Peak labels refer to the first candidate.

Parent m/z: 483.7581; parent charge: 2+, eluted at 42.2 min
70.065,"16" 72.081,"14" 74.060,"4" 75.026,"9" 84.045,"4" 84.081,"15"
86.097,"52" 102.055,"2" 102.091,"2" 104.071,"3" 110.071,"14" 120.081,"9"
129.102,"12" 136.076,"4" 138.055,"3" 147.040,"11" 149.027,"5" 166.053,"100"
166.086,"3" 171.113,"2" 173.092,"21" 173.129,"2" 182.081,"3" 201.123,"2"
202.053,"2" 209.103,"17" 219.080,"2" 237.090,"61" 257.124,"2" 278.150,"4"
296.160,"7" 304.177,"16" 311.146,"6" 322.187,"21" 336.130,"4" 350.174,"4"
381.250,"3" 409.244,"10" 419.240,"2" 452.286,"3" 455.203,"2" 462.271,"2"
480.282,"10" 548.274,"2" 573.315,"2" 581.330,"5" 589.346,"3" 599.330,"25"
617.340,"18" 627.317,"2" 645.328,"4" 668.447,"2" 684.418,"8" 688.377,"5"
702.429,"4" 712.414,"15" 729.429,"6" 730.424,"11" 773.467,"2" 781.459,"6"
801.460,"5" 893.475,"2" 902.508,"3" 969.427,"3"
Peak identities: 166.053 y1; 237.090 y2; 86.097 immonium L/I; 599.330 b6-H2O; 173.092 y2-CH4SO; 322.187 b3; 617.340 b6; 209.103 b2; 70.065 immonium P; 304.177 b3-H2O; 712.414 b7-H2O; 110.071 immonium H; 730.424 b7; 409.244 internal IPPT; 480.282 internal PPTLA; 296.160 internal PPT; 801.460 b8; 581.330 y6-CH4SO; 350.174 y3; 278.150 internal PPT-H2O; 645.328 y6; 702.429 a7; 74.060 immonium T; 589.346 a6; 102.055 y1-CH4SO; 419.240 b4; 773.467 a8; 548.274 y5; 627.317 y6-H2O; 219.080 y2-H2O
Possible sequences: {"HAIPPTLAM[Oxidation]": 0.99}
Mass error: +1.2 ppm
Matched intensity: 74%
Bond coverage: 6 of 8
Organism: Homo sapiens
Precursor neutral mass: 965.502 Da
Residues whose order the peaks leave open: H1-A2, P5-T6

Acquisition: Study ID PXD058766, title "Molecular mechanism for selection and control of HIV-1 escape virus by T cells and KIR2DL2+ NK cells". Organisms in this study: Homo sapiens and Human immunodeficiency virus 1. Sample details: strain: CD4.221-C*12:02; material: B lymphoblastoid cells; treatment: HIV-1 NL4-3 PolV472A infection; genotype: virus Pol V472A mutant; time: 3 days post infection; extract: HLA class I peptides (W6/32 immunoprecipitation); fraction: even fraction pool. Enzyme field: none; sample not digested. The experiment used Q Exactive HF as its mass spectrometer.